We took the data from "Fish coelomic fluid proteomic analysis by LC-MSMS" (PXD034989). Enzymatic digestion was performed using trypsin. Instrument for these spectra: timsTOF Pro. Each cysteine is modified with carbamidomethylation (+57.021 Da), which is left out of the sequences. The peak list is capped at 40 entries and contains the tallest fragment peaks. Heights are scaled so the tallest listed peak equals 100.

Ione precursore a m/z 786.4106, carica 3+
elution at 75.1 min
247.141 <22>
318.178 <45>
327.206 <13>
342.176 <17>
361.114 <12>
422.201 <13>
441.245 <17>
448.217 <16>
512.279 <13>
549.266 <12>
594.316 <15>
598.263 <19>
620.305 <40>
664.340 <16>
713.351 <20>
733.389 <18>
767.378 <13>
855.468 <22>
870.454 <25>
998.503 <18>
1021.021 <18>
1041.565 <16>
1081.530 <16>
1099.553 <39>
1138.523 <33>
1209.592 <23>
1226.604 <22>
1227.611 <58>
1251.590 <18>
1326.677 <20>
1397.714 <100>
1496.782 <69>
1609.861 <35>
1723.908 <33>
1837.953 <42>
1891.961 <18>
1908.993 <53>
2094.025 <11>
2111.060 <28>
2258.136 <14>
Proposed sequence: VFAMANNLVAVQTQHICEAIK (0.99)
Chemical formula: C103H169N29O30S2; Theoretical neutral mass: 2356.2032 Da; Precursor mass error: +2.9 ppm; Explained intensity: 72%; Bonds covered: 16 of 20; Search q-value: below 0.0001; From protein: Uncharacterized protein (LOC116042790, A0A8C9WZR1)
Labelled peaks: 247.14 -> b2+; 318.18 -> b3+; 342.18 -> internal NNL; 361.11 -> internal CEA; 441.25 -> internal NNLV; 620.31 -> y5+; 733.39 -> y6+; 870.45 -> y7+; 998.50 -> y8+; 1099.55 -> y9+; 1209.59 -> y10-H2O+; 1227.61 -> y10+; 1326.68 -> y11+; 1397.71 -> y12+; 1496.78 -> y13+; 1609.86 -> y14+; 1723.91 -> y15+; 1837.95 -> y16+; 1891.96 -> y17-NH3+; 1908.99 -> y17+; 2094.03 -> y19-NH3+; 2111.06 -> y19+; 2258.14 -> y20+